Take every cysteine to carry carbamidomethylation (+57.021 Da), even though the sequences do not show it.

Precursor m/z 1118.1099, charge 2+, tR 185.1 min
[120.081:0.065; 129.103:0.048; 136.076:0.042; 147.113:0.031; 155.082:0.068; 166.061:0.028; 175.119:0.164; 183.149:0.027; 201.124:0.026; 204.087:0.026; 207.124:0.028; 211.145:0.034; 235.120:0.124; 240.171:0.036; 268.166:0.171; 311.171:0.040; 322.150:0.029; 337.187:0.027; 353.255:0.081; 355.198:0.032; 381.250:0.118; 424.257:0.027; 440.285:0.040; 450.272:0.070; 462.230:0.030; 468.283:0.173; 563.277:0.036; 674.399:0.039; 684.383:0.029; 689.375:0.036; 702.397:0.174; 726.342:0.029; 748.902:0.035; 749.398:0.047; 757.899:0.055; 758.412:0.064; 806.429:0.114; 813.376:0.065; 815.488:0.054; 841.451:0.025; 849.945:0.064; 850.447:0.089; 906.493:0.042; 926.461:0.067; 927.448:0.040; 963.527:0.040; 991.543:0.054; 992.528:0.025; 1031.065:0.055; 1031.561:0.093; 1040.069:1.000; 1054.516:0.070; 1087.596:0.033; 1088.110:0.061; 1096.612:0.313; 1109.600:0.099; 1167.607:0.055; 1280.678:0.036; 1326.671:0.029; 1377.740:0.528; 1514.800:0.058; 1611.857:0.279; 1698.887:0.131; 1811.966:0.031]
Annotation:
129.103	a1
136.076	imm(Y)
155.082	int PG
175.119	y1
183.149	int PL-CO
201.124	int LS
207.124	int PH-CO
211.145	int PL
235.120	int PH
268.166	int PGL
311.171	b3
322.150	int SPH
381.250	int PGLL
424.257	b4
462.230	y4
468.283	int PGLLS
563.277	y5
689.375	y12^2
726.342	y6
748.902	y13-H2O^2
749.398	y13-NH3^2
757.899	y13^2
806.429	y14^2
813.376	y7
849.945	y15^2
850.447	y15^2 M+1
906.493	y16^2
926.461	y8
991.543	y18^2
1031.065	b19^2
1031.561	y19-NH3^2
1040.069	y19^2
1054.516	y9
1109.600	precursor-NH3^2
1167.607	y10
1280.678	y11
1377.740	y12
1514.800	y13
1611.857	y14
1698.887	y15
1811.966	y16
Best candidate: (carb)-IPGLLSPHPLLQLSYTATDR
Match probability: 99%
PTMs: carbamylation on the N-terminus
Precursor neutral mass: 2234.205 Da
Order not fixed by the main ion series: A17-D19

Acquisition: Taxonomy: Homo sapiens. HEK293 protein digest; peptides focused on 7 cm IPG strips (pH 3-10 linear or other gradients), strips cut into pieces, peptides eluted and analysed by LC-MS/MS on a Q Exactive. Conditions of this sample: run type: fraction series; strain: HEK293; material: cells; dose: 250 µg peptide; fraction: 04. Protein digestion was performed with trypsin. Fragmentation | HCD.